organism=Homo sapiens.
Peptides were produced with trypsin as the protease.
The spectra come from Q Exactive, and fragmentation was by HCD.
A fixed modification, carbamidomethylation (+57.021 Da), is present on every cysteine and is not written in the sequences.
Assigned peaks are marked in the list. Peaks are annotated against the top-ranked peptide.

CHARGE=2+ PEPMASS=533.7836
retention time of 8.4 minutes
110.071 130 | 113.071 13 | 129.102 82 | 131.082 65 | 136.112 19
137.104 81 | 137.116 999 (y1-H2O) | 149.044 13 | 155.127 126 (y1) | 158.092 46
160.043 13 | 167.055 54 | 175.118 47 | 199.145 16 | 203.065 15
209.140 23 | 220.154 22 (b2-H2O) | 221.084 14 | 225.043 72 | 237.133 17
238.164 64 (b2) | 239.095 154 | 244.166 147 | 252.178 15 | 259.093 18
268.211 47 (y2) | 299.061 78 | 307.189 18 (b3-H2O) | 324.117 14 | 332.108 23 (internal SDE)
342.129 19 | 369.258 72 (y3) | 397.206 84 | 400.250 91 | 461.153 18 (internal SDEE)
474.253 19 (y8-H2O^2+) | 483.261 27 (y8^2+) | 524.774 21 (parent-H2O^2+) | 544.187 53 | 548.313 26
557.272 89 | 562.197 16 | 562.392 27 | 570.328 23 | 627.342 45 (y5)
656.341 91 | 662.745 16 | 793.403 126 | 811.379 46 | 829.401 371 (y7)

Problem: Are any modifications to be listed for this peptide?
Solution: Yes. Modification list: a heavy SILAC label on K2 and a heavy SILAC label on K9.

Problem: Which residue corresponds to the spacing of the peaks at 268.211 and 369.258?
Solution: It works out to 101.047, which fits threonine (T) (residue mass 101.048).

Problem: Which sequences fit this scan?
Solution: TK[Label:13C(6)15N(2)]SDEETLK[Label:13C(6)15N(2)]
ID confidence: very strong, 99%